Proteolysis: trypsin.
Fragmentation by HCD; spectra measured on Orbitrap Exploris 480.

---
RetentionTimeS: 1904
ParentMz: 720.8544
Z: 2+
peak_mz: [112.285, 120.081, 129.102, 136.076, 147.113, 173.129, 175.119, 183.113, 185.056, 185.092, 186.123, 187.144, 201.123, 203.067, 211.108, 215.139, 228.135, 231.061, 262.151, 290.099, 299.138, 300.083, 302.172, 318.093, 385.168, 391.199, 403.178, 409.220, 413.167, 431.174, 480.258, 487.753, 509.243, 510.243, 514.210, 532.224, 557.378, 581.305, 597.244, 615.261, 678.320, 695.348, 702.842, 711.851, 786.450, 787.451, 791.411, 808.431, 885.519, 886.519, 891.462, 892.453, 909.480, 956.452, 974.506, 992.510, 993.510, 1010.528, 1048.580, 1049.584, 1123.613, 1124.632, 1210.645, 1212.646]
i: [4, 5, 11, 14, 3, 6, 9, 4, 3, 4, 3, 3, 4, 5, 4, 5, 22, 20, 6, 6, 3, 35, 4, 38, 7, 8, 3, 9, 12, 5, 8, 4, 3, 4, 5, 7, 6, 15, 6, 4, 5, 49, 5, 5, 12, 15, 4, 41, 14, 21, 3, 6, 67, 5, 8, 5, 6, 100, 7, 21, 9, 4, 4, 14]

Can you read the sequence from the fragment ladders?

The precursor m/z of 720.8544 at charge 2+ translates to a neutral mass of 1439.694 Da.

The y series goes from the C-terminus, and its starting value is water plus a proton (19.018):
y1 175.119: +156.101 = R
y2 262.151: +87.032 = S
y3 409.220: +147.069 = F
y4 480.258: +71.038 = A
y5 581.305: +101.047 = T
y6 695.348: +114.043 = N
y7 808.431: +113.083 = L/I
y8 909.480: +101.049 = T
y9 1010.528: +101.048 = T
y10 1123.613: +113.085 = L/I
y11 1210.645: +87.032 = S
MH+ - last y ion: 230.06 = a gap consistent with D + D

b series, N-terminal residue first, counted from a proton (1.007):
b2 231.061: +230.054 = a gap consistent with D + D
b3 318.093: +87.032 = S
b4 431.174: +113.081 = L/I
b5 532.224: +101.050 = T

Sequence with mass gaps: [230.054 Da]SLTTLNTAFSR. Leu and Ile weigh the same, so both are written L.

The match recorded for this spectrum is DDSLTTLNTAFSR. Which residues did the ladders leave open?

DD weighs 230.054, for the gap of 230.054.
Total: 1439.689 Da calculated, 1439.694 Da from the precursor.

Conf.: confident, 99%
Assigned peaks: 175.119 is y_1 +R | 262.151 is y_2 +S | 409.220 is y_3 +F | 480.258 is y_4 +A | 581.305 is y_5 +T | 695.348 is y_6 +N | 808.431 is y_7 +L | 909.480 is y_8 +T | 1010.528 is y_9 +T | 1123.613 is y_10 +L | 1210.645 is y_11 +S | 231.061 is b_2 +DD | 318.093 is b_3 +S | 431.174 is b_4 +L | 532.224 is b_5 +T | 678.320 is y_6-NH3 | 791.411 is y_7-NH3 | 891.462 is y_8-H2O | 892.453 is y_8-NH3 | 992.510 is y_9-H2O | 993.510 is y_9-NH3 | 300.083 is b_3-H2O | 413.167 is b_4-H2O | 514.210 is b_5-H2O | 615.261 is b_6-H2O | 203.067 is a_2 | 290.099 is a_3 | 711.851 is precursor-H2O++ | 173.129 is int(SL-CO) | 183.113 is int(SL-H2O) | 187.144 is int(LT-CO) | 201.123 is int(SL) | 215.139 is int(LT) | 302.172 is int(SLT) | 120.081 is immonium F
Probable co-eluting peptide: LNYYVNDALVVR/2 at m/z 719.89, with 228.135 is b_2 | 391.199 is b_3 | 557.378 is y_5 | 786.450 is y_7 | 885.519 is y_8 | 1048.580 is y_9